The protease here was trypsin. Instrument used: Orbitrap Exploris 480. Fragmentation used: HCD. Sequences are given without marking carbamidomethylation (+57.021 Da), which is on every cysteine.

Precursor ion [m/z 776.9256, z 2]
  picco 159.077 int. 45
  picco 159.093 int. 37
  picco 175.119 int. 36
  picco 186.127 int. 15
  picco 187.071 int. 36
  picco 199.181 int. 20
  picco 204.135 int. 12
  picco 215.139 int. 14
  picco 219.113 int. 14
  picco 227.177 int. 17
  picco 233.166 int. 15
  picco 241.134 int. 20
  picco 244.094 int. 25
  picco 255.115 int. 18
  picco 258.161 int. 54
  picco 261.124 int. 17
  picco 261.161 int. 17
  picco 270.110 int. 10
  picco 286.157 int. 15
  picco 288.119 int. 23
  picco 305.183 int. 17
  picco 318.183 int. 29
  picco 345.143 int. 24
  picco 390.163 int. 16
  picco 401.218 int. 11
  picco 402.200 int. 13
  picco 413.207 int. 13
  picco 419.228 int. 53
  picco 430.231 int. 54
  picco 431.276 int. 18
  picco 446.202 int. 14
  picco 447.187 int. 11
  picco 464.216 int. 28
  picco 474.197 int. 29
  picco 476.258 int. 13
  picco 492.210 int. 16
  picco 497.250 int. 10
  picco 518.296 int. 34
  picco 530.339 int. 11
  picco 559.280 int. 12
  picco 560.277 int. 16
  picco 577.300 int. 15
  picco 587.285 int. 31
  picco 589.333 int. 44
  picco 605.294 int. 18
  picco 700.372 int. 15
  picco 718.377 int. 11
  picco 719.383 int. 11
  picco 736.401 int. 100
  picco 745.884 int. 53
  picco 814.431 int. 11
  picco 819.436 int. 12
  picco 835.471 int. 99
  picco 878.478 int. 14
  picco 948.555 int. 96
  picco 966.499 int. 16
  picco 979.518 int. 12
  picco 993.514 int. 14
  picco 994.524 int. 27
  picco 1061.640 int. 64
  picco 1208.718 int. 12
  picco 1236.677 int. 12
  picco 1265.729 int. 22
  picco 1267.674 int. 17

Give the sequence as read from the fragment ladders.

Charge 2+ and m/z 776.9256 put the neutral mass of the precursor at 1551.837 Da.

From the C-terminus, the y series, with water plus one proton (19.018) as its origin:
y ion 305.183: +286.165 = a stretch of undetermined residues
y ion 419.228: +114.045 = N
y ion 518.296: +99.068 = V
y ion 589.333: +71.037 = A
y ion 736.401: +147.068 = F
y ion 835.471: +99.070 = V
y ion 948.555: +113.084 = L/I
y ion 1061.640: +113.085 = L/I
y ion 1208.718: +147.078 = F
y ion 1265.729: +57.011 = G
Whole peptide (MH+) minus the last y ion: 287.11 = tentatively T + W, order unknown

In the b series, reading runs from the N-terminus and begins at a proton (1.007):
b2 159.077: +158.070 = tentatively A + S, or G + T, order unknown
b3 288.119: +129.042 = E
b4 345.143: +57.024 = G
b5 492.210: +147.067 = F
b6 605.294: +113.084 = L/I
b7 718.377: +113.083 = L/I

Reading, N- to C-terminus: [158.070 Da]EGFLLVFAVN[286.165 Da] (unresolved stretches are given as masses). L is written for L/I.

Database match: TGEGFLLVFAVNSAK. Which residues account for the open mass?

TG accounts for the 158.070 gap (calc. 158.069).
SAK accounts for the 286.165 gap (calc. 286.164).
The whole peptide comes to 1551.830 Da, against 1551.837 measured.

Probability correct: 0.99
Identified fragments: 305.18 [y3 +SAK], 419.23 [y4 +N], 518.30 [y5 +V], 589.33 [y6 +A], 736.40 [y7 +F], 835.47 [y8 +V], 948.56 [y9 +L], 1061.64 [y10 +L], 1208.72 [y11 +F], 1265.73 [y12 +G], 159.08 [b2 +TG], 288.12 [b3 +E], 345.14 [b4 +G], 492.21 [b5 +F], 605.29 [b6 +L], 718.38 [b7 +L], 401.22 [y4-H2O], 402.20 [y4-NH3], 270.11 [b3-H2O], 474.20 [b5-H2O], 587.29 [b6-H2O], 700.37 [b7-H2O], 464.22 [a5], 577.30 [a6], 187.07 [internal GE], 199.18 [internal LL-CO], 219.11 [internal FA], 227.18 [internal LL], 233.17 [internal FL-CO], 244.09 [internal GEG], 261.16 [internal FL], 318.18 [internal GFL]